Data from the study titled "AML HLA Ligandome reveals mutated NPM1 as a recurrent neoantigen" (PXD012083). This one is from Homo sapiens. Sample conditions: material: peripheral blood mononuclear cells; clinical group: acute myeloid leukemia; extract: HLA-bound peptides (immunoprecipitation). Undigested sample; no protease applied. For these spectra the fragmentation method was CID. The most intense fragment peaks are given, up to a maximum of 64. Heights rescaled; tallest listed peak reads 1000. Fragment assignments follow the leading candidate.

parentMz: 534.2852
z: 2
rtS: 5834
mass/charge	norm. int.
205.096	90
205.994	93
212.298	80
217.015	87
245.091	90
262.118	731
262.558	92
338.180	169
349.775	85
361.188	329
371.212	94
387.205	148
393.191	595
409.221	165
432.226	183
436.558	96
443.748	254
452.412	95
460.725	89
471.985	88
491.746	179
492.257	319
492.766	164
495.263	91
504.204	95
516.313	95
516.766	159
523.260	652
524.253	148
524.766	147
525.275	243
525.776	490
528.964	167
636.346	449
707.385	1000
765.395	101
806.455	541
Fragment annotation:
  245.091 b2-NH3
  262.118 b2
  338.180 y2
  361.188 b3
  409.221 y3
  432.226 b4
  443.748 b8^2+
  523.260 y4
  525.275 parent-H2O^2+
  525.776 parent-NH3^2+
  636.346 y5
  707.385 y6
  806.455 y7
Possible sequences: {"FNVALNARY": "99%"}
PTMs: none; Calculated monoisotopic mass: 1066.5560 Da; Mass error: -0.1 ppm; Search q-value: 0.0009; Protein: Latent-transforming growth factor beta-binding protein 1 (LTBP1, Q14766); Position in protein: 54-62; Observed mass: 1066.556 Da